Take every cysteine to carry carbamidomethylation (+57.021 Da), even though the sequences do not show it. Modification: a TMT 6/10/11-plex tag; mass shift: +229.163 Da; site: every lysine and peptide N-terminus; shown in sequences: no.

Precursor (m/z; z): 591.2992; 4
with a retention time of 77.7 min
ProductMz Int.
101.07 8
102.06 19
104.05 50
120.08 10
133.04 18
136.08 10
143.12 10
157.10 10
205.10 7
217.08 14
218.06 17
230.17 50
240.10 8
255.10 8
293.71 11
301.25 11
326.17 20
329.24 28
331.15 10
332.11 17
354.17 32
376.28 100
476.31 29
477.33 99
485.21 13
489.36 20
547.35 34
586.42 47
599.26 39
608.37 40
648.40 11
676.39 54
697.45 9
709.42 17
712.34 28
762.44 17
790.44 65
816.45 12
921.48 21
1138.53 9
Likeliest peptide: VFAENMCGLSEDATMTK
Match probability: 99%
Also possible: none
Modifications: only the fixed ones
Formula: C94[13C]8H166N22[15N]2O33S3
Theoretical neutral mass: 2361.1420 Da
Error: +10.8 ppm
Explained intensity: 72%
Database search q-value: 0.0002
Interpreted peaks: 376.28 -> y1 | 477.33 -> y2 | 608.37 -> y3 | 709.42 -> y4 | 329.24 -> b1 | 476.31 -> b2 | 547.35 -> b3 | 676.39 -> b4 | 790.44 -> b5 | 921.48 -> b6 | 1138.53 -> b8 | 762.44 -> y5-H2O | 301.25 -> a1 | 648.40 -> a4 | 217.08 -> SE internal | 218.06 -> CG internal | 331.15 -> CGL internal | 332.11 -> SED internal | 102.06 -> Imm-E | 104.05 -> Imm-M | 120.08 -> Imm-F | 133.04 -> Imm-C(cam) | 230.17 -> intact tag

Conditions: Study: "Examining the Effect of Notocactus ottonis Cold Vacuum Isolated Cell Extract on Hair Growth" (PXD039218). Conditions of this sample: organism: Mus musculus; material: skin; treatment: vehicle (propylene glycol, ethanol, water); time: 1 week; fraction: 4. The sample was digested using trypsin. Data were collected with HCD fragmentation on Q Exactive.